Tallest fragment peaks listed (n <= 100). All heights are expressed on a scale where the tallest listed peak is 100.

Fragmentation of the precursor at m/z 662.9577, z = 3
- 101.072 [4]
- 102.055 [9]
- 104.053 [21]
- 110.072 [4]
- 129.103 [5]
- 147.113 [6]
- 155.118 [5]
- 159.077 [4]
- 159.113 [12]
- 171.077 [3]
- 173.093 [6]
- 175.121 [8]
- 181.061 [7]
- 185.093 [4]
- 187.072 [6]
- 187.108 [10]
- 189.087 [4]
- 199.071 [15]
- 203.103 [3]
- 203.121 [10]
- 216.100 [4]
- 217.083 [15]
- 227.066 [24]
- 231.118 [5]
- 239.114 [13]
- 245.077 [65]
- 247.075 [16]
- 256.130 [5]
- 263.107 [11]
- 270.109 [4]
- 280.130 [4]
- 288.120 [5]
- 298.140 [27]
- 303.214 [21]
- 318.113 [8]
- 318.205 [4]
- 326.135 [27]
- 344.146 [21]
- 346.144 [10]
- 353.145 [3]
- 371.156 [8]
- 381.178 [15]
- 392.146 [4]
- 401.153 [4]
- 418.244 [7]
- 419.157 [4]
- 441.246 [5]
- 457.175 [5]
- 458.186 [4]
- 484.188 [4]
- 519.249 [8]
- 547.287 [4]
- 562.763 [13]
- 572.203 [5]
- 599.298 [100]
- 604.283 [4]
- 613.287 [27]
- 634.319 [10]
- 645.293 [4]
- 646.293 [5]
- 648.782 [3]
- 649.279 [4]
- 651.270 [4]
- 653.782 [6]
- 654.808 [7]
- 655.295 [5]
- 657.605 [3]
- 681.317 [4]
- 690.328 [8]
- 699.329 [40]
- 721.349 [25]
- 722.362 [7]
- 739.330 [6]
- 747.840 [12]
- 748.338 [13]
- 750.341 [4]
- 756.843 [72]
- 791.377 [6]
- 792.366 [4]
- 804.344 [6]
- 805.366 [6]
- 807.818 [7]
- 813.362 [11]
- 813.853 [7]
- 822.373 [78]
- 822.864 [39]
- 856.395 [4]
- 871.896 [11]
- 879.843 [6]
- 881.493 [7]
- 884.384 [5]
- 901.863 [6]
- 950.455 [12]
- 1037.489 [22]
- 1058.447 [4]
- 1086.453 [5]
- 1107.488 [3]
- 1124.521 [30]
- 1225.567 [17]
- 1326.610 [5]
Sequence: EDVMDATTSSQTSSEDRK (confident, 99%)
PTMs: none
Chemical formula: C76H127N23O37S
Bond coverage: 15 of 17
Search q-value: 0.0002
From protein: Cytochrome b-c1 complex subunit Rieske, mitochondrial (UQCRFS1, Q5ZLR5)
Residues whose order the peaks leave open: E1-D2, Q11-T12
Identified fragments: imm(Q) at 101.072, a1 at 102.055, imm(M) at 104.053, y1-H2O at 129.103, y1 at 147.113, internal-DA-CO at 159.077, internal-TS-H2O at 171.077, internal-AT at 173.093, internal-TT-H2O at 185.093, internal-DA at 187.072, internal-TS at 189.087, internal-TT at 203.103, internal-VM-CO at 203.121, internal-SQ at 216.100, a2 at 217.083, b2-H2O at 227.066, internal-VM at 231.118, b2 at 245.077, internal-MD at 247.075, internal-DAT-H2O at 270.109, internal-DAT at 288.120, y2 at 303.214, internal-MDA at 318.113, b3-H2O at 326.135, b3 at 344.146, internal-DVM at 346.144, y3 at 418.244, internal-MDAT at 419.157, b4-H2O at 457.175, y9 2+ at 519.249, y4 at 547.287, y10 2+ at 562.763, b5-H2O at 572.203, y11-H2O 2+ at 604.283, y11 2+ at 613.287, y5 at 634.319, y12-H2O 2+ at 654.808, y12-NH3 2+ at 655.295, y13-H2O 2+ at 690.328, y13 2+ at 699.329, y6 at 721.349, y14-H2O 2+ at 747.840, y14-H2O 2+ iso1 at 748.338, y14 2+ at 756.843, y7-NH3 at 805.366, y15-H2O 2+ at 813.362, y15-NH3 2+ at 813.853, y16 2+ at 871.896, y8 at 950.455, y9 at 1037.489, y10-NH3 at 1107.488, y10 at 1124.521, y11 at 1225.567, y12 at 1326.610

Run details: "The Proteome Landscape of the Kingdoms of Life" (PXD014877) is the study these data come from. The sample: organism: Gallus gallus; fraction: high-pH fraction 7. Proteolysis was carried out with trypsin. Instrument used: Q Exactive. Fragmentation used: HCD.